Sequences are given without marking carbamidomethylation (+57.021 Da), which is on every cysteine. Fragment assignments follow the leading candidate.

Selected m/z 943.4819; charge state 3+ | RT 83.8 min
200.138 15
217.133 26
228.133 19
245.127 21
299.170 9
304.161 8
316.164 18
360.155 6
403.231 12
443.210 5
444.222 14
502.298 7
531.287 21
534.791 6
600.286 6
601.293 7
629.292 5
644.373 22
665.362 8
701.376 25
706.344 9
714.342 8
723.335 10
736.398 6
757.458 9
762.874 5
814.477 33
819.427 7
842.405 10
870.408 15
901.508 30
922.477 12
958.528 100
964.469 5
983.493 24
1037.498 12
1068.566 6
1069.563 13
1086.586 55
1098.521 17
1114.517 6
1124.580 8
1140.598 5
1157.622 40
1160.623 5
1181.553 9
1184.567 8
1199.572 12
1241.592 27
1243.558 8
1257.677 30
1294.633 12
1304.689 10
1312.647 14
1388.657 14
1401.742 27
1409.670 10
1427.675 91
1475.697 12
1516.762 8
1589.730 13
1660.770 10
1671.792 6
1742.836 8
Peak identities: y2 +ER at 304.161, y3 +V at 403.231, y4 +Q at 531.287, y5 +L at 644.373, y6 +L at 757.458, y7 +G at 814.477, y8 +S at 901.508, y9 +G at 958.528, y10 +Q at 1086.586, y11 +A at 1157.622, y12 +F at 1304.689, y13 +P at 1401.742, y13++ at 701.376, y14 +D at 1516.762, b7 at 723.335, b8 +F at 870.408, b9 +I at 983.493, b10 +D at 1098.521, b11 +T at 1199.572, b11++ at 600.286, b12 +L at 1312.647, b13 +D at 1427.675, b13++ at 714.342, b14++ +P at 762.874, b15 +F at 1671.792, b16 +A at 1742.836, b18++ +QG at 964.469, y10-H2O at 1068.566, y10-NH3 at 1069.563, y10-H2O++ at 534.791, y11-NH3 at 1140.598, b11-H2O at 1181.553, b12-H2O at 1294.633, b13-H2O at 1409.670, internal PF-CO at 217.133, internal PF at 245.127, internal PFA at 316.164, internal DPF at 360.155, internal PFAQ at 444.222
Best hit: ALENSAHFIDTLDPFAQGSGLLQVER
Match confidence: confident
Mods: none | Elemental formula: C125H194N34O41 | Calculated monoisotopic mass: 2827.4141 Da | Intensity explained: 74% | Bond coverage: 18 of 25 | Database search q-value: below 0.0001 | Protein's organism: Nasonia vitripennis | Precursor neutral mass: 2827.424 Da | Residues whose order the peaks leave open: A1-H7, E25-R26
Looks chimeric with: NLANSFGFDWAYNLQK (2+, m/z 944.45): b2 at 228.133, b3 at 299.170, y4 at 502.298, y5 at 665.362, y6 at 736.398, y7 at 922.477, y8 at 1037.498, y9 at 1184.567, y10 at 1241.592, y11 at 1388.657, y12 at 1475.697, y13 at 1589.730, y14 at 1660.770

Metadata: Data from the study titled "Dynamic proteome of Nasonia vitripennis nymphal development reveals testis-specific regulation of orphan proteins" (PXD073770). Sampled organism(s): Nasonia vitripennis. Digestion of the proteins employed trypsin. The peptides were measured on Q Exactive HF.